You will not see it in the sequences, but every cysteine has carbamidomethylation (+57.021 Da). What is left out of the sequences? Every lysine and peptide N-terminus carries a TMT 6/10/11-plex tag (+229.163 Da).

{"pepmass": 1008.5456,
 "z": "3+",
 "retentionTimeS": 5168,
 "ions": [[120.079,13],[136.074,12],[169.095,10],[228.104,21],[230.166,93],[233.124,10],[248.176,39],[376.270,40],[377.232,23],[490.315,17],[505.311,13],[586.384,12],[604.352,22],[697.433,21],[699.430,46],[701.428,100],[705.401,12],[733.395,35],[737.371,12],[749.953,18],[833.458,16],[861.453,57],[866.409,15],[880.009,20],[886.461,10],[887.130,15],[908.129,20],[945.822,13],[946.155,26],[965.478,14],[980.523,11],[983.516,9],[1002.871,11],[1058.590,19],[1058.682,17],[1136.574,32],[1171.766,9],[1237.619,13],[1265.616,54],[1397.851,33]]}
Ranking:
1. FLNEQFQEPYTPELKPVEK: 0.99
Modifications: only the fixed ones
Elemental formula: C133[13C]12H222N27[15N]3O39
Explained intensity: 75%
Bond coverage: 14 of 18
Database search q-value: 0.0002
Protein: Activating signal cointegrator 1 complex subunit 3 (Ascc3, E9PZJ8)
Position in protein: 199-217
Taxon: Mus musculus
Measured neutral mass: 3022.615 Da
Fragment assignments:
* 701.428 = y_4
* 230.166 = whole tag
* 861.453 = b_5
* 1265.616 = b_8
* 699.430 = y_8²⁺
* 376.270 = y_1
* 733.395 = b_4
* 1397.851 = y_8
* 1136.574 = b_7
* 377.232 = b_1
* 604.352 = b_3
* 697.433 = int PELK
* 880.009 = y_11²⁺
* 749.953 = y_9²⁺
* 1058.682 = y_5
* 490.315 = b_2
* 833.458 = a_5
* 1237.619 = a_8
* 505.311 = y_2
* 120.079 = imm F
* 586.384 = y_6²⁺
* 705.401 = a_4
* 136.074 = imm Y
* 1002.871 = precursor-NH3³⁺
* 1171.766 = y_6

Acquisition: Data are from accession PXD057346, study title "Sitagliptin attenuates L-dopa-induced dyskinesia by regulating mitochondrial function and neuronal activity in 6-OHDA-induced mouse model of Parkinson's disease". Source organism: Mus musculus. Sample conditions: run type: fraction series; material: striatum; mixed conditions: vehicle + L-dopa and sitagliptin + L-dopa; fraction: fraction 05. Digestion: trypsin. MS2 spectra: HCD, acquired on Orbitrap Exploris 240.